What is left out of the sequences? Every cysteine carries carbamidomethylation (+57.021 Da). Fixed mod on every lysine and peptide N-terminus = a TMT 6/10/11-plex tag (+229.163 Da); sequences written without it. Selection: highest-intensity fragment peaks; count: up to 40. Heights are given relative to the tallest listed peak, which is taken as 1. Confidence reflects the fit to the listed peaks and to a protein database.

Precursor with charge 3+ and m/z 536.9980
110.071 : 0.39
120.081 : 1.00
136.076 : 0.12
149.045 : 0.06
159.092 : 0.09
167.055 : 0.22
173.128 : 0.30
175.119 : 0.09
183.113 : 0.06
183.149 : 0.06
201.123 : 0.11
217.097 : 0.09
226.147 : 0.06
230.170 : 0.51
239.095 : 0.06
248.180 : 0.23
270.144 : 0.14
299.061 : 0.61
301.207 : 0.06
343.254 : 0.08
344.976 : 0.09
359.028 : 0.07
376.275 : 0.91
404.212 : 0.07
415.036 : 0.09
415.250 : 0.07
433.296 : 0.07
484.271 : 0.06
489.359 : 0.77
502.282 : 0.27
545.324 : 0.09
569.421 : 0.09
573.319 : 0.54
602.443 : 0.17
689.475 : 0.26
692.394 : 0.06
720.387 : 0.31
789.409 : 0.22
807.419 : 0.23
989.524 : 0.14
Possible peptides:
1. ANSAFSLSLLK: 0.99
Elemental formula: C68[13C]8H127N15[15N]2O20
Theoretical neutral mass: 1607.9652 Da
Bond coverage: 10 of 10
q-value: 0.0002
Species: Oreochromis niloticus
Residues whose order the peaks leave open: none
Annotated peaks: 120.081 -> imm. F; 376.275 -> y1; 489.359 -> y2; 573.319 -> b4; 230.170 -> whole tag; 720.387 -> b5; 173.128 -> int(SL-CO); 502.282 -> b3; 689.475 -> y4; 807.419 -> b6; 789.409 -> b6-H2O; 602.443 -> y3; 989.524 -> b8-H2O; 201.123 -> int(SL); 545.324 -> a4; 415.250 -> b2; 301.207 -> b1; 484.271 -> b3-H2O; 183.113 -> int(SL-H2O); 692.394 -> a5

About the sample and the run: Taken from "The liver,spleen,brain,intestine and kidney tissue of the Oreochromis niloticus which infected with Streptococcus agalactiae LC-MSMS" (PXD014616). The sample comes from Oreochromis niloticus niloticus. Sample conditions: fraction: 10. Enzymatic digestion was performed using trypsin. The spectra come from Q Exactive, and fragmentation was by HCD.